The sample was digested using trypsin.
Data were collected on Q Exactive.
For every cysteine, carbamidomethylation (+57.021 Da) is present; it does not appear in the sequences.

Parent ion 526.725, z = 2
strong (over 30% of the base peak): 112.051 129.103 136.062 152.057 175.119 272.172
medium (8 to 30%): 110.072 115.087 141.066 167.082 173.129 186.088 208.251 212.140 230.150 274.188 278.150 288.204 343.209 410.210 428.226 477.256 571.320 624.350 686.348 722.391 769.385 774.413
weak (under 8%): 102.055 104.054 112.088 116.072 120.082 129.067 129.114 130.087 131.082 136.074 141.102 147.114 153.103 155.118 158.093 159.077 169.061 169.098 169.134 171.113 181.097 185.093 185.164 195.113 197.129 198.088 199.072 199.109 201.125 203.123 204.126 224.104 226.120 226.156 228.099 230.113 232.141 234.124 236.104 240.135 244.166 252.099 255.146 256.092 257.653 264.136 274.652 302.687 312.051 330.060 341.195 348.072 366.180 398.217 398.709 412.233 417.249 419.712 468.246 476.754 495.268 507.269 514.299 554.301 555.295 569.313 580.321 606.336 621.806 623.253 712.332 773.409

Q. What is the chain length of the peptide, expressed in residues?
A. The peptide has 9 residues.

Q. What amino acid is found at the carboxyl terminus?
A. R = arginine.

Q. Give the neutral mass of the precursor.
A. 1051.435 Da = 2 × (m/z − 1.00728).

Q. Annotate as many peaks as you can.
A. 102.055: Imm-E | 112.088: Imm-R-NH3 | 129.114: Imm-R | 158.093: a(2) | 169.061: b(2)-NH3 | 175.119: y(1) | 186.088: b(2) | 257.653: y(4)++ | 288.204: y(2) | 417.249: y(3) | 514.299: y(4) | 571.320: y(5) | 686.348: y(6) | 769.385: y(7)-H3PO4

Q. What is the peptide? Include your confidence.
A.
1. ANT(ph)DGPEIR [near certain]

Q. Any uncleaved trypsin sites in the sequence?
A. No missed cleavages.

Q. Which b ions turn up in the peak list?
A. b2.

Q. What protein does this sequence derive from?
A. RING-type E3 ubiquitin transferase (NCU07516, Q7S1A4), residues 593 to 601.